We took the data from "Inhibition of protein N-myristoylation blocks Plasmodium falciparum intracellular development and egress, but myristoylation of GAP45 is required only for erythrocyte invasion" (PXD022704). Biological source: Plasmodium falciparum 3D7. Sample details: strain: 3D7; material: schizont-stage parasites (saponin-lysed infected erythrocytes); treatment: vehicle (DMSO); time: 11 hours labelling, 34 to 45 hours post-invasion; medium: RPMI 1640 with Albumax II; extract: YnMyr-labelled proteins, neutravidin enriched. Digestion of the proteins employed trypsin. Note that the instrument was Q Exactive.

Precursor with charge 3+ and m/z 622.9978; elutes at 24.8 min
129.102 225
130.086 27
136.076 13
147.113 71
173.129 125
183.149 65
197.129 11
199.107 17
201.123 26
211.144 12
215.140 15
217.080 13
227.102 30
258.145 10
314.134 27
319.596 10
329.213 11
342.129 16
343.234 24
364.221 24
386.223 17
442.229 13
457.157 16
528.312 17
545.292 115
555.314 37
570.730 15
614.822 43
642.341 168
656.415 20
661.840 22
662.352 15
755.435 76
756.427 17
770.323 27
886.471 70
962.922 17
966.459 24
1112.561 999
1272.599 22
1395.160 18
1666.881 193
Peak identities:
y1-18	129.102
y1-17	130.086
y1	147.113
a2	173.129
int PI-28	183.149
int PV	197.129
int EP-28	199.107
b2	201.123
int PI	211.144
int SE	217.080
int EP	227.102
int SEP	314.134
b3	329.213
int PED	342.129
y3	343.234
y7^2	386.223
int KSEP	442.229
int PEDD	457.157
y5	528.312
b5	545.292
b6	642.341
y6	656.415
y12^2	661.840
b7	755.435
y8	886.471
y10	1112.561
y15	1666.881
Ranking:
* SLKSEPIPEDDKNAPVK - almost certain
Mods: none
Molecular formula: C81H135N21O29
Calculated monoisotopic mass: 1865.9735 Da
Error: -1.0 ppm
Matched intensity: 89%
Bond coverage: 11 of 16
Source protein: Protein disulfide-isomerase (PF3D7_0827900, C0H4Y6)
Precursor neutral mass: 1865.972 Da
Order taken from the database: S1-L2, S4-E5, P8-E9, N13-A14, P15-V16